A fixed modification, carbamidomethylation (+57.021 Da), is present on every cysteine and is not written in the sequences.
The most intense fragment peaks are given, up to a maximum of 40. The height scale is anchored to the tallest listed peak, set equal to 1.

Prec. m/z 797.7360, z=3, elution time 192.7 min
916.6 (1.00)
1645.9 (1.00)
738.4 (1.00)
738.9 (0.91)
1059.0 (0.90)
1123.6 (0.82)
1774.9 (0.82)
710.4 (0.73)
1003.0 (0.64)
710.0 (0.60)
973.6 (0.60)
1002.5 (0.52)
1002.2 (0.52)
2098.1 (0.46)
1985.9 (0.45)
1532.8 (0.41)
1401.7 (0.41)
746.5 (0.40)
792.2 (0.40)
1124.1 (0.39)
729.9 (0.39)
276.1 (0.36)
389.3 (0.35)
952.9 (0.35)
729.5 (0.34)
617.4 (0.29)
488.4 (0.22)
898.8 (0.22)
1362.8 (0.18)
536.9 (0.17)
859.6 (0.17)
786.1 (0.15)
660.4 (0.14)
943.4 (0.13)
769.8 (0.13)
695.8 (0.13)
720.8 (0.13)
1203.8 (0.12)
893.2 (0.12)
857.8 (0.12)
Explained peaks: {"y2": 276.1, "y3": 389.3, "y4": 488.4, "y10++": 536.9, "y5": 617.4, "b11++": 660.4, "b12++": 710.0, "b13-H2O++ or y6-NH3": 729.5, "b13++": 738.4, "y6": 746.5, "y7": 859.6, "y8": 916.6, "b17-H2O++": 943.4, "b17++": 952.9, "y9": 973.6, "b18++": 1002.2, "y11": 1203.8, "b14": 1532.8, "b15": 1645.9, "b16": 1774.9}
Top candidate: HDSIPEQAFYMVGGIEEVLEK
Confidence in the match: 0.99
Mods: none
Chemical formula: C107H163N25O35S
Explained intensity: 52%
Cleavages seen: 10 of 20
Organism: Desulfonema limicola

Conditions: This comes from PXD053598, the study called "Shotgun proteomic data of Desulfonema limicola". Sample origin: Desulfonema limicola str. Jadebusen. Cell pellets lysed in urea/thiourea buffer, reduced, alkylated, trypsin in-solution digest; 1 µg peptides on nanoRSLC trap plus 25 cm C18 column, 240-min gradient, captive spray ESI positive, amaZon speed ETD ion trap, top-20 MS/MS. Conditions of this sample: strain: Jadebusen; material: cells; extract: whole-cell urea/thiourea lysate, tryptic in-solution digest (shotgun). Proteins were digested with trypsin. Note that the instrument was Bruker Daltonics amaZon series. Fragment m/z values are accurate only to about 0.5.